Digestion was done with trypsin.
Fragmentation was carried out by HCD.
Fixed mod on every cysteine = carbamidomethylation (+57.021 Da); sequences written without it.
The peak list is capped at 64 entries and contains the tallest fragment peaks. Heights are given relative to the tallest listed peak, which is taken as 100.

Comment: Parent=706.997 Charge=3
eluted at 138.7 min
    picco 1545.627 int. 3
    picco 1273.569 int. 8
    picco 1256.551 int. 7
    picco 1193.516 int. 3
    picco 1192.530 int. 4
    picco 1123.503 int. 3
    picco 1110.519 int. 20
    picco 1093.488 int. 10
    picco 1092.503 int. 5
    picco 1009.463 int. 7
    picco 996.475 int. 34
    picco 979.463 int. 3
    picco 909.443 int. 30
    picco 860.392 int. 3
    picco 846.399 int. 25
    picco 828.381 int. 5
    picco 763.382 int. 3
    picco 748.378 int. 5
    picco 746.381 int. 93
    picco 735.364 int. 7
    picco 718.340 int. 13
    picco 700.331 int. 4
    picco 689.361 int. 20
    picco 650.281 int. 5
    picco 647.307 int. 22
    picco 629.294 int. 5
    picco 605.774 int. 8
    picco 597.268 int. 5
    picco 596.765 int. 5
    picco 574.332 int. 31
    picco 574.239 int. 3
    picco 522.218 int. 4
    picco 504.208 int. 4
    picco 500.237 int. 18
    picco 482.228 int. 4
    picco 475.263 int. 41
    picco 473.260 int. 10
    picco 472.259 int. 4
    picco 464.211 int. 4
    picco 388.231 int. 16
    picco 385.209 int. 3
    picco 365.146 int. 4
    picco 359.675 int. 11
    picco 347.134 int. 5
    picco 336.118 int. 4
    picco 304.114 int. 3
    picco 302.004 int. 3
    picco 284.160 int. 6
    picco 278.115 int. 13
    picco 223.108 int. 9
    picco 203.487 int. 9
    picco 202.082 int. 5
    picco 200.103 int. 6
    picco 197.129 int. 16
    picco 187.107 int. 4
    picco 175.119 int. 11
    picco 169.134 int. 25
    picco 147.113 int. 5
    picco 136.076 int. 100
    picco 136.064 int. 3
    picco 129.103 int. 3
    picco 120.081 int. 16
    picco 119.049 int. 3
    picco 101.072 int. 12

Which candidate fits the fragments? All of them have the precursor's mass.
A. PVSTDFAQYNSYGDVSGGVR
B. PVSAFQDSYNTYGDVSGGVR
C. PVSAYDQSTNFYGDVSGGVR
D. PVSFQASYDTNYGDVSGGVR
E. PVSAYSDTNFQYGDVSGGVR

A, sequence PVSTDFAQYNSYGDVSGGVR.

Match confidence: 99%
Peaks accounted for: 136.08 is imm Y | 746.38 is y8 | 475.26 is y5 | 996.48 is y10 | 574.33 is y6 | 909.44 is y9 | 846.40 is b8 | 169.13 is a2 | 647.31 is b6 | 1110.52 is y11 | 689.36 is y7 | 500.24 is b5 | 388.23 is y4 | 120.08 is imm F | 197.13 is b2 | 278.12 is int. YN | 718.34 is b7 | 101.07 is imm Q | 175.12 is y1 | 1093.49 is y11-NH3 | 1009.46 is b9 | 1256.55 is y12-NH3 | 200.10 is int. AQ | 284.16 is b3 | 347.13 is int. YNS-H2O | 629.29 is b6-H2O | 202.08 is int. NS | 1092.50 is y11-H2O | 700.33 is b7-H2O | 365.15 is int. YNS | 1192.53 is b11-H2O | 187.11 is int. VS | 482.23 is b5-H2O | 336.12 is int. YGD | 1193.52 is b11-NH3 | 304.11 is int. STD | 1123.50 is b10 | 385.21 is b4